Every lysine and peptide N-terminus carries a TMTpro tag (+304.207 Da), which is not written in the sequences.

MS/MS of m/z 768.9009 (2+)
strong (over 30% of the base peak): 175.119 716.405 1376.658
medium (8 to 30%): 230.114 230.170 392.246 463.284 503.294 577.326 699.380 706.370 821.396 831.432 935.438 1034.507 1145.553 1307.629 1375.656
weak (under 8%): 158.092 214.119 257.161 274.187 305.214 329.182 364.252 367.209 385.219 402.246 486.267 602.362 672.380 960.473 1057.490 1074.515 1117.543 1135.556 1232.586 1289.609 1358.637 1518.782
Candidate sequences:
1. SANEDNVTQVR, 0.99
Elemental formula: C56[13C]7H106N18[15N]2O24 | Theoretical neutral mass: 1535.7864 Da | Explained intensity: 79% | Protein match: Catalase (Cat, P24270) | Protein's organism: Mus musculus | Observed mass: 1535.787 Da | Termini: one end was not made by the enzyme
Fragment matches: 175.12 [y1]; 274.19 [y2]; 402.25 [y3]; 503.29 [y4]; 602.36 [y5]; 716.41 [y6]; 831.43 [y7]; 960.47 [y8]; 1074.52 [y9]; 1145.55 [y10]; 392.25 [b1]; 463.28 [b2]; 577.33 [b3]; 706.37 [b4]; 821.40 [b5]; 935.44 [b6]; 1034.51 [b7]; 1135.56 [b8]; 158.09 [y1-NH3]; 257.16 [y2-NH3]; 385.22 [y3-NH3]; 486.27 [y4-NH3]; 699.38 [y6-NH3]; 1057.49 [y9-NH3]; 1117.54 [b8-H2O]; 364.25 [a1]; 214.12 [int. NV]; 230.11 [int. TQ]; 329.18 [int. VTQ]; 305.21 [intact tag]

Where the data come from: Species: Mus musculus. The sample: strain: C57BL/6J; genotype: wild type; mixed in run: ages 6, 15, 24 and 30 months. The protease used was trypsin. Run on Orbitrap Fusion Lumos.